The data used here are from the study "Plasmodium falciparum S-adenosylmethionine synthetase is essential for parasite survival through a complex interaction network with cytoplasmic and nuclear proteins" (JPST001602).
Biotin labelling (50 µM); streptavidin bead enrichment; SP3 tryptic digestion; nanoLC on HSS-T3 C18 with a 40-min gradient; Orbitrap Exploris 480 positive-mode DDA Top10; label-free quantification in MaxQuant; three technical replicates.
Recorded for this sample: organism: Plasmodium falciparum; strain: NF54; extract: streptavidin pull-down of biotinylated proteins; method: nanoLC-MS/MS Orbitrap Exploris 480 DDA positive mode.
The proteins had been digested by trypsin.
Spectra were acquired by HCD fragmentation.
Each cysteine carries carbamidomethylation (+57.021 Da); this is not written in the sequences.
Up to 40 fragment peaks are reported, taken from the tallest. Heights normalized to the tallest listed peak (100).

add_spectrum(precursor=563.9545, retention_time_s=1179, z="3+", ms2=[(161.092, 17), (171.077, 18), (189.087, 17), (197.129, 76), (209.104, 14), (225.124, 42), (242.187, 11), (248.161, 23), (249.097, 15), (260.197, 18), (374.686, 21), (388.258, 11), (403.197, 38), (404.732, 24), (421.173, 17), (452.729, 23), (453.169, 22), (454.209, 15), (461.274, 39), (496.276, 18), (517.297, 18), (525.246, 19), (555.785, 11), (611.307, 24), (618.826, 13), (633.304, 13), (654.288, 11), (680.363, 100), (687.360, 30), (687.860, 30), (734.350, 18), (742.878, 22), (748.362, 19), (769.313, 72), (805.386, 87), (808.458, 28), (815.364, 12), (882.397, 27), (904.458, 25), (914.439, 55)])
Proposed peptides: {"STQHAEDIKYEQLK": "very high"}
PTMs: none | Chemical formula: C73H116N20O26 | Theoretical neutral mass: 1688.8370 Da | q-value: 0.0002 | Neutral mass: 1688.842 Da
Interpreted peaks: 260.197: y2 | 388.258: y3 | 517.297: y4 | 680.363: y5 | 808.458: y6 | 404.732: y6^2 | 461.274: y7^2 | 618.826: y10^2 | 687.360: y11^2 | 189.087: b2 | 454.209: b4 | 525.246: b5 | 654.288: b6 | 769.313: b7 | 882.397: b8 | 242.187: y2-H2O | 742.878: y12-NH3^2 | 171.077: b2-H2O | 161.092: a2 | 209.104: internal-HA | 421.173: internal-YEQ | 687.860: y11^2+i